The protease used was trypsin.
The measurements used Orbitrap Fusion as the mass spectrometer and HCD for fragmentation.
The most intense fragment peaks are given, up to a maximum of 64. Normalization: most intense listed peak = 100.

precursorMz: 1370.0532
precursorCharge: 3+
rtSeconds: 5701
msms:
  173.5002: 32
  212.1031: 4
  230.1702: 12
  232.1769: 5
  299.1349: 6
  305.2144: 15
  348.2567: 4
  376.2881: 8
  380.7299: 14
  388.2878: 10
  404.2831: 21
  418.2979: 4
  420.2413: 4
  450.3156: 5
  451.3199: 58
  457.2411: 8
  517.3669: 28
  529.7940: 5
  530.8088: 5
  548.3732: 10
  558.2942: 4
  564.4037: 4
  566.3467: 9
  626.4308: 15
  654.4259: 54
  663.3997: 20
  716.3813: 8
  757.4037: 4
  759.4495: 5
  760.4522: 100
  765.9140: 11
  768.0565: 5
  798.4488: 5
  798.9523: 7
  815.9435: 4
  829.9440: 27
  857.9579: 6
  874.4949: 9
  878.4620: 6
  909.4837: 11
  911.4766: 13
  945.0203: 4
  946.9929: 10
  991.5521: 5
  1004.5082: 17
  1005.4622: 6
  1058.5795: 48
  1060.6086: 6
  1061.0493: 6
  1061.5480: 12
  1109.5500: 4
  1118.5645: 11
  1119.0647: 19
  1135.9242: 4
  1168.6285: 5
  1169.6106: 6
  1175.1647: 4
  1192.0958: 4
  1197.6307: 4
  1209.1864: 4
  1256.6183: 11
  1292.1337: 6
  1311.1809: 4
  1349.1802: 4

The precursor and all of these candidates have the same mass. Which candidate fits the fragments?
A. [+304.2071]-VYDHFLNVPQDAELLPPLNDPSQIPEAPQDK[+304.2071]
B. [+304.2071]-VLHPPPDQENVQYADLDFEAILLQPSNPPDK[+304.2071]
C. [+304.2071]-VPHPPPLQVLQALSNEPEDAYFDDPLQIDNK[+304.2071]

[+304.2071]-VLHPPPDQENVQYADLDFEAILLQPSNPPDK[+304.2071], choice B.

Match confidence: near certain, 99%
Matched peaks:
internal NP 212.1031
internal PSN 299.1349
tag ion 305.2144
a1 376.2881
y4^2 380.7299
b1 404.2831
y1 451.3199
b2 517.3669
y7^2 529.7940
b7^2 530.8088
y2 566.3467
a3 626.4308
b3 654.4259
y3 663.3997
b10^2 716.3813
b11-NH3^2 757.4037
y4 760.4522
b11^2 765.9140
b12^2 829.9440
y5 874.4949
b13^2 911.4766
b14^2 946.9929
b15^2 1004.5082
y7 1058.5795
b7 1060.6086
b16^2 1061.0493
b16^2 isotope 1061.5480
b17-H2O^2 1109.5500
b17^2 1118.5645
b17^2 isotope 1119.0647
y8-H2O 1168.6285
y8-NH3 1169.6106
b18^2 1192.0958
b19^2 1256.6183
b20^2 1292.1337